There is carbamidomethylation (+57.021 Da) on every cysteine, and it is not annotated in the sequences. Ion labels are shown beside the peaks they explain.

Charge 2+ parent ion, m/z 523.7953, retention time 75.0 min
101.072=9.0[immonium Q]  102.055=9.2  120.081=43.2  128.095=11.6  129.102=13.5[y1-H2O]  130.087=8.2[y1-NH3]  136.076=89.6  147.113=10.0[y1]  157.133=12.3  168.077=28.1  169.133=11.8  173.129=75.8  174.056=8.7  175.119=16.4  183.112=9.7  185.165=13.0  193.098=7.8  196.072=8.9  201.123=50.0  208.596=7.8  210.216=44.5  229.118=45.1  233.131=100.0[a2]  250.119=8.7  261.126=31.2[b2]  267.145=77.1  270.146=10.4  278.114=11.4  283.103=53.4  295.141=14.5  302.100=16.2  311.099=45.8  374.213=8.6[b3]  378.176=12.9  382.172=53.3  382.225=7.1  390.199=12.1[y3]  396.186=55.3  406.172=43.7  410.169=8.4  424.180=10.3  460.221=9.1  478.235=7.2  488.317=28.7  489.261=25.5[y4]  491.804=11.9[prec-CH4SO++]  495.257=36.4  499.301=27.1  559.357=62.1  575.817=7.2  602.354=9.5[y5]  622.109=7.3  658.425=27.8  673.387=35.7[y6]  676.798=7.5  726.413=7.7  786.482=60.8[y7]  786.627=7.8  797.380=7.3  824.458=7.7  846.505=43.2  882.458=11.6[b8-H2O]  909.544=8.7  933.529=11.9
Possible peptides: {"M(+15.99)IIAIVQDK": "good, 90%"}
Mods: oxidation on M1
Elemental formula: C46H83N11O14S
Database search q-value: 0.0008
Order taken from the database: M1-I2, Q7-D8
Likely also present: LSSTVASILR, 2+, precursor 523.81. Ions: y1 at 175.12, b2 at 201.12, y4 at 488.32, y5 at 559.36, y6 at 658.43, y8 at 846.51

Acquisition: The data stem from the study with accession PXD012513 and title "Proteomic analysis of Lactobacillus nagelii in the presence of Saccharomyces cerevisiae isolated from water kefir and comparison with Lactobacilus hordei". Recorded for this sample: organism: Liquorilactobacillus hordei; strain: TMW 1.1822; material: whole culture cells; treatment: none (single culture); time: 10 hour; medium: water kefir medium. Proteolysis: trypsin. These are HCD spectra acquired on Q Exactive HF.